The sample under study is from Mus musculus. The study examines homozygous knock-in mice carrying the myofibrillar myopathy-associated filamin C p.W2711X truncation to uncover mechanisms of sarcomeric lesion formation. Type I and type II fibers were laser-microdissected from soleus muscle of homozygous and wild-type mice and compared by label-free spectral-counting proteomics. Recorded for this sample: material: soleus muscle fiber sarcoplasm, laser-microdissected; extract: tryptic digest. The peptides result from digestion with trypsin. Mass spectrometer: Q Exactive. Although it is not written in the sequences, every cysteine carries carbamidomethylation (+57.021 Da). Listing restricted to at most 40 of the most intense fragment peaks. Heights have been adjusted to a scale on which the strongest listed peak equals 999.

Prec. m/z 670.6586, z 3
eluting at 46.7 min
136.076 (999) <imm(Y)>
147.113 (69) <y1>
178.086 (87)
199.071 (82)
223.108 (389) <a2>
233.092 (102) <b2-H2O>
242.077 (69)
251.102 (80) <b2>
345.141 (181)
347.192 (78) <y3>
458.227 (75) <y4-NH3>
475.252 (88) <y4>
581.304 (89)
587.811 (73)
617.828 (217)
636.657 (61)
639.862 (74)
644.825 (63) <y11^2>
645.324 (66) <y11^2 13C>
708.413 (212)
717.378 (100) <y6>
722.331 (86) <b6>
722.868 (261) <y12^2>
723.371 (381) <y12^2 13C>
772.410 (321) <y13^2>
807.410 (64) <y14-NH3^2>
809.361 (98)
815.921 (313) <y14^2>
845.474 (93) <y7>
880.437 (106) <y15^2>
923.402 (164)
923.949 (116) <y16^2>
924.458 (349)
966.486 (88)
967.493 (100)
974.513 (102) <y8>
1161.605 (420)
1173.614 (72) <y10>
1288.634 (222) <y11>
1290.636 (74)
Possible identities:
* YSESVK(fo)DAQEKLEQAEK (high, 90%)
Calculated monoisotopic mass: 2008.9589 Da
Error: -2.5 ppm
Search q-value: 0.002
Protein match: Tropomyosin beta chain (Tpm2, P58774)
Protein positions: 60-76
Protein's organism: Mus musculus